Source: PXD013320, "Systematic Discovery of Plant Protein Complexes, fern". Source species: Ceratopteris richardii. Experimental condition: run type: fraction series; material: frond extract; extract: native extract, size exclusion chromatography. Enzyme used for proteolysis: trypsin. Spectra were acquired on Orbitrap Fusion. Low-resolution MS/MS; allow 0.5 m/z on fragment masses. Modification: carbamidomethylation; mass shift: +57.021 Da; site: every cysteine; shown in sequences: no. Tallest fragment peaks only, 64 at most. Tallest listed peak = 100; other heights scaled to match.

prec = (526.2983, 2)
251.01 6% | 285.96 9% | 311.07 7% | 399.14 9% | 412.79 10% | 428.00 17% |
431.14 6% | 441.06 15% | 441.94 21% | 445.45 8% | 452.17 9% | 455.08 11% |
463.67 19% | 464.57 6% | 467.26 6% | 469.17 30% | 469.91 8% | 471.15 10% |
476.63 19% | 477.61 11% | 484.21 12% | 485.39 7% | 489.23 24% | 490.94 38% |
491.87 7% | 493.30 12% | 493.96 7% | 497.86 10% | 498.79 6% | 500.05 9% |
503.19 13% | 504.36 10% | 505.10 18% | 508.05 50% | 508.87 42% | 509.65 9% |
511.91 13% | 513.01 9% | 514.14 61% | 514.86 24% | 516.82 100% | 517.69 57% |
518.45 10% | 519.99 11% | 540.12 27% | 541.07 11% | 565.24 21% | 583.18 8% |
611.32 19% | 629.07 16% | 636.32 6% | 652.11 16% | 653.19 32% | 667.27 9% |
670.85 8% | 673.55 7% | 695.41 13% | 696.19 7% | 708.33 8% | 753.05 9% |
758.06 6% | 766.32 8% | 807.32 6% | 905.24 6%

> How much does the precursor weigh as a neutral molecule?
Subtract 1.00728 from the m/z and multiply the result by 2: 1050.582 Da.

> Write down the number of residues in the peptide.
Residues: 10.

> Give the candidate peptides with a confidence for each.
1. VADLLAANHK 99%

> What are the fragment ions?
285.96 is b3; 399.14 is b4; 441.06 is y8²⁺; 452.17 is y4-NH3; 469.17 is y4; 476.63 is y9²⁺; 516.82 is precursor-H2O²⁺; 540.12 is y5; 541.07 is y5 13C; 565.24 is b6-H2O; 583.18 is b6; 653.19 is y6; 766.32 is y7; 905.24 is b9

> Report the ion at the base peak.
The peak at m/z 516.82 is the ion precursor-H2O²⁺, which here means the whole peptide after loss of water.

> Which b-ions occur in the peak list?
b3, b4, b6 and b9.